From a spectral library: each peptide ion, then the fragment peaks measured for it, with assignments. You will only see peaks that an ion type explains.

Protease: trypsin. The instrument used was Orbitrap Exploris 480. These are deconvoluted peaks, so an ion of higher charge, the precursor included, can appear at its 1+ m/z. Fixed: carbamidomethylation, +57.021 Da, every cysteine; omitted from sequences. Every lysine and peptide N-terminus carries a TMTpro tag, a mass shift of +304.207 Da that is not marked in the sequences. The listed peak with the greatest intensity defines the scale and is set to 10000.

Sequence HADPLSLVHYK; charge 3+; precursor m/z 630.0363
110.071 | 8268 [H immonium]; 273.134 | 449 [HY-CO internal]; 280.165 | 894 [PLS-H2O internal]; 298.175 | 404 [PLS internal];
301.128 | 357 [HY internal]; 305.214 | 1832 [cleaved tag]; 376.223 | 1297 [y3++]; 442.271 | 934 [b1];
451.319 | 5103 [y1]; 463.256 | 1054 [b6++]; 510.792 | 472 [b7-H2O++]; 513.309 | 628 [b2];
614.381 | 4713 [y2]; 628.336 | 10000 [b3]; 725.389 | 1661 [b4]; 751.440 | 4073 [y3];
838.472 | 1238 [b5]; 850.506 | 804 [y4]; 907.493 | 6625 [b6-H2O]; 1020.578 | 288 [b7-H2O];
1038.583 | 333 [b7]; 1050.624 | 559 [y6]; 1137.658 | 778 [b8]
Estimated confidence: near certain, 99%